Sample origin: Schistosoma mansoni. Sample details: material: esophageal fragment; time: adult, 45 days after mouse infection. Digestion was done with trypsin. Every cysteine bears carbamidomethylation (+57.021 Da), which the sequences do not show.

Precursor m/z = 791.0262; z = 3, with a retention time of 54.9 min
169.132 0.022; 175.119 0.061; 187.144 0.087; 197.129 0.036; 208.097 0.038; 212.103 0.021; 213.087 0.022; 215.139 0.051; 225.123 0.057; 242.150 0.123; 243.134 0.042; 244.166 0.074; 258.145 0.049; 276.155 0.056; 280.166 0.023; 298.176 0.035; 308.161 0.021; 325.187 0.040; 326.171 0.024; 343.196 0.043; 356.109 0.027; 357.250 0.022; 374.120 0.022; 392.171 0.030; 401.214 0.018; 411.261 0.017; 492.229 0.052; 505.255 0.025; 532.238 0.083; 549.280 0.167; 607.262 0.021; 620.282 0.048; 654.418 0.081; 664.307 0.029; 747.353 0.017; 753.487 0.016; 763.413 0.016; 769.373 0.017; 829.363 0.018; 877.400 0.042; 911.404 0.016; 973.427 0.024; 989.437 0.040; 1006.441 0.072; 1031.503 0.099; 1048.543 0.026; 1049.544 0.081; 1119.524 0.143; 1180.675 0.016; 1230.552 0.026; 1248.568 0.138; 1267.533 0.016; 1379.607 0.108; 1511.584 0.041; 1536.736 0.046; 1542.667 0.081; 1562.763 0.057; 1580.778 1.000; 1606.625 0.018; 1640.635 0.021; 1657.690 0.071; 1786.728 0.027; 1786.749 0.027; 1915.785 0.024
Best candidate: LQTLEEDYMELENRDSEEK (99%)
Modified residues: none | Molecular formula: C98H155N25O41S | Theoretical neutral mass: 2370.0533 Da | Mass error: +1.5 ppm | Matched intensity: 32% | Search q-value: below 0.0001 | Residues the ladder does not order: L1-Q2, N13-R14, S16-E17, E18-K19
Peak annotations:
mz,ion
276.155,y2 +EK
492.229,y4 +SE
607.262,y5 +D
877.400,y7 +NR
1006.441,y8 +E
1119.524,y9 +L
1248.568,y10 +E
1379.607,y11 +M
1542.667,y12 +Y
1657.690,y13 +D
1786.749,y14 +E
1915.785,y15 +E
242.150,b2 +LQ
343.196,b3 +T
258.145,y2-H2O
1230.552,y10-H2O
225.123,b2-NH3
325.187,b3-H2O
326.171,b3-NH3
356.109,internal-EED-H2O
374.120,internal-EED
Likely co-fragmented peptide: QSVENTSTQTDPMAQVPTVLPK/3 at m/z 791.07, with y2 244.166, y3 357.250, y6 654.418, y7 753.487, y11 1180.675